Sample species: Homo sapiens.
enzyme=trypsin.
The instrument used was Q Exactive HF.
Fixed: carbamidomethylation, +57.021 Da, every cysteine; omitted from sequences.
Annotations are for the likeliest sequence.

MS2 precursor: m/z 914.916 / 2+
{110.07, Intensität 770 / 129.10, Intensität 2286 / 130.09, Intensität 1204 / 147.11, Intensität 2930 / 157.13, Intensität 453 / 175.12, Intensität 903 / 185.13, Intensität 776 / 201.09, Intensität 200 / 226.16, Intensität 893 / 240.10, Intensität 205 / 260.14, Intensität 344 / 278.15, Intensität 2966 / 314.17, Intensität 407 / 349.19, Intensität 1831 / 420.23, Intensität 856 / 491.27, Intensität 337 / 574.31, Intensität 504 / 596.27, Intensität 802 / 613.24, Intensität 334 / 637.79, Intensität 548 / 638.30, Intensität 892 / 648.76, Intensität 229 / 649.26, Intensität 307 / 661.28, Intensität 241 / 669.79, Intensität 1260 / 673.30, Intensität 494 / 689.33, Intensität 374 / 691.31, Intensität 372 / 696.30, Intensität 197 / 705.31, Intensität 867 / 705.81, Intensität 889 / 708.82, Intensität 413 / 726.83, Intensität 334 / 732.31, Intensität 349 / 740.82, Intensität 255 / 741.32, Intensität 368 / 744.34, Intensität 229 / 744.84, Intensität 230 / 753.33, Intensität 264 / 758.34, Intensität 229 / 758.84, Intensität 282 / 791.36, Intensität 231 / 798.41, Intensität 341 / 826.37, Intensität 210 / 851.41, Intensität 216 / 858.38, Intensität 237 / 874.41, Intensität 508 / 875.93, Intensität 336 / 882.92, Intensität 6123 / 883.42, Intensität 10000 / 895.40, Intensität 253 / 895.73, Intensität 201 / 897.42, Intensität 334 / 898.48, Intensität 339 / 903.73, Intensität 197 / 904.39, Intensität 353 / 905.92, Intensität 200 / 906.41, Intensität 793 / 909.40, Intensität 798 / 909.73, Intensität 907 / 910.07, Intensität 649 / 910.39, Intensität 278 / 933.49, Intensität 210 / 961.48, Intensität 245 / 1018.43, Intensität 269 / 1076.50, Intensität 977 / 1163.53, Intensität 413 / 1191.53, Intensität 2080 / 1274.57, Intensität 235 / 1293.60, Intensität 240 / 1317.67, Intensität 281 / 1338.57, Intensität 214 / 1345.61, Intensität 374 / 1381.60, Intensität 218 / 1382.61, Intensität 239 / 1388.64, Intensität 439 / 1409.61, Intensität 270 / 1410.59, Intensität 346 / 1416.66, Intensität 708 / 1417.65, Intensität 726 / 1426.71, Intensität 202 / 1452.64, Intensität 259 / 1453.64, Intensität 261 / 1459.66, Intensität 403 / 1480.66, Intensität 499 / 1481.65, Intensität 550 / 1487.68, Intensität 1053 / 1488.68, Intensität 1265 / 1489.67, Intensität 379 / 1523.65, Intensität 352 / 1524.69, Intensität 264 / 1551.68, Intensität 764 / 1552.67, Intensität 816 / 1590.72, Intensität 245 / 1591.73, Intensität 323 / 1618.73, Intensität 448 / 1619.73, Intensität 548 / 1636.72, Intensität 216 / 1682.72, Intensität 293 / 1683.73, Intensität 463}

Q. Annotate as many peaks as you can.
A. y1 +K (147.11) | y2 +M (278.15) | y3 +A (349.19) | y4 +A (420.23) | y5 +A (491.27) | y6 +M(+15.99) (638.30) | y7 +D (753.33) | y15^2+ (858.38) | b2 +LA (185.13) | b3 +E (314.17) | b7 (798.41) | b8 +Y (961.48) | b9 +D (1076.50) | b10 +D (1191.53) | b10^2+ (596.27) | b11 +M(+15.99) (1338.57) | b11^2+ (669.79) | b12 +A (1409.61) | b12^2+ (705.31) | b13 +A (1480.66) | b13^2+ (740.82) | b14 +A (1551.68) | b15 +M (1682.72) | y1-H2O (129.10) | y1-NH3 (130.09) | y2-H2O (260.14) | y6-CH4SO (574.31) | b11-CH4SO (1274.57) | b12-H2O^2+ (696.30) | b13-NH3^2+ (732.31) | b14-CH4SO (1487.68) | b15-CH4SO (1618.73) | a2 (157.13) | a8 (933.49) | a10 (1163.53) | a12 (1381.60) | a13 (1452.64) | parent-CH4SO^2+ (882.92) | parent-H2O^2+ (905.92) | b12^2+ isotope (705.81) | b13^2+ isotope (741.32) | parent-CH4SO^2+ isotope (883.42) | a12 isotope (1382.61) | a13 isotope (1453.64) | b14-CH4SO isotope (1488.68) | b15-CH4SO isotope (1619.73) | b15 isotope (1683.73)

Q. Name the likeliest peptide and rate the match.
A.
  LAEQAERYDDM(+15.99)AAAMK (almost certain, 99%)

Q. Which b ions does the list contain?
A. b2, b3, b7, b8, b9, b10, b11, b12, b13, b14 and b15.